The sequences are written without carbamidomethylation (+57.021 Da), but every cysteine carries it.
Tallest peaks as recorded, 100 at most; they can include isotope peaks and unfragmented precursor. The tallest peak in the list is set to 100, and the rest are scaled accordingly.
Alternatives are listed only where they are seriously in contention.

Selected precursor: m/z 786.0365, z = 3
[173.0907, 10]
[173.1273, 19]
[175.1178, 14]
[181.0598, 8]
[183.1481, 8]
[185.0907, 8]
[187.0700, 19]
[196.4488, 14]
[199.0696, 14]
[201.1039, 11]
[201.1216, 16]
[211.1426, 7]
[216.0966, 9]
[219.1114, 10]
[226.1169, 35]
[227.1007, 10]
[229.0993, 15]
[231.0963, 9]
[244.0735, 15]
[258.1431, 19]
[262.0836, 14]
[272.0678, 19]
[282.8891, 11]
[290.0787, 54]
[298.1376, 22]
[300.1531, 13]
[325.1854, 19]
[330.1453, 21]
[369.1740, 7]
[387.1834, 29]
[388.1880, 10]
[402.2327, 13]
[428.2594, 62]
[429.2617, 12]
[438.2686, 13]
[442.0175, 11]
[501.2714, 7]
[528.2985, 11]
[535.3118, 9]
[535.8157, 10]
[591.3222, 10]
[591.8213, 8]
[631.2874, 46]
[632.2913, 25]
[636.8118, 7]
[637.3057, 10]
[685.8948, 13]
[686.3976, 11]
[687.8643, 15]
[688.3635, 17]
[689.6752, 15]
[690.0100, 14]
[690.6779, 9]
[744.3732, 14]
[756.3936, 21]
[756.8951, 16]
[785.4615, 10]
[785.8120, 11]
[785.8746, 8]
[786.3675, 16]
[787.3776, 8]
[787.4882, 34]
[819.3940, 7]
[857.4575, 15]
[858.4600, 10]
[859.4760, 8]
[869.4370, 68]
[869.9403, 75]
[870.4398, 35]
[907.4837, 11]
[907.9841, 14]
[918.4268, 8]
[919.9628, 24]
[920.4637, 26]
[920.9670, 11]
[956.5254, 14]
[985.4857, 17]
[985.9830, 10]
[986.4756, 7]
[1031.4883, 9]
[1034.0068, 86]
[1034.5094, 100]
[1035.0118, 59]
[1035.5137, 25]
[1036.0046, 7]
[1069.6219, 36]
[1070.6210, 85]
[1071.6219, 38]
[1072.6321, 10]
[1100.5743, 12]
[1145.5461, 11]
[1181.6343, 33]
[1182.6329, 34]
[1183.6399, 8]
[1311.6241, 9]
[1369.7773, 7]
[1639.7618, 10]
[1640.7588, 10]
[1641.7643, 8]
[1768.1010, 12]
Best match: ECPMTPEHPRPTPPWDGPVR - very likely, 90%
Elemental formula: C103H154N30O30S2 | Explained intensity: 43% | Bonds covered: 8 of 19
Marked peaks: 175.12 y1 | 262.08 a2 | 272.07 b2-18 | 290.08 b2 | 330.15 internal PMT | 369.17 internal DGPV | 428.26 y4 | 429.26 y4 isotope | 687.86 y12(2+) | 688.36 y12(2+) isotope | 689.68 y18(3+) | 690.01 y18(3+) isotope | 756.39 y13(2+) | 756.90 y13(2+) isotope | 869.44 y15(2+) | 869.94 y15(2+) isotope | 870.44 y15(2+) 2nd isotope | 919.96 y16(2+) | 920.46 y16(2+) isotope | 920.97 y16(2+) 2nd isotope | 985.49 y17(2+) | 985.98 y17(2+) isotope | 1034.01 y18(2+) | 1034.51 y18(2+) isotope | 1035.01 y18(2+) 2nd isotope | 1035.51 y18(2+) 3rd isotope
Probable co-eluting peptide: ECVPQVLLPEEEK [z=2] - 631.29 y5 | 744.37 y6 | 857.46 y7 | 956.53 y8 | 1181.63 y10

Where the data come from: The specimen is from Sparus aurata. Conditions of this sample: material: skin mucus; treatment: repeated net-handling. enzyme=trypsin. Spectra were acquired on Q Exactive.